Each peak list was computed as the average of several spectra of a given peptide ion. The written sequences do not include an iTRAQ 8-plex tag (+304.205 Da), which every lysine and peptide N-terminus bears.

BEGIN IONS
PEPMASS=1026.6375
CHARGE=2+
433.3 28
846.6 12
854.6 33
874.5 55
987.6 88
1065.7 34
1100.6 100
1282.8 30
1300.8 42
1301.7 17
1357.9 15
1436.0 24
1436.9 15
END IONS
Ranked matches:
1. QLASGLLLVTGPFK, 99%
Cleavages seen: 7 of 13
Labelled peaks:
1065.7 → y7+
1436.0 → y11+
433.3 → b1+
874.5 → b6+
987.6 → b7+
1100.6 → b8+
1300.8 → b10+
1357.9 → b11+
1282.8 → b10-H2O+
846.6 → a6+
1301.7 → b10+ 13C

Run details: Sampled organism(s): Arabidopsis thaliana. These are CID spectra. Fragment m/z values are accurate only to about 0.5.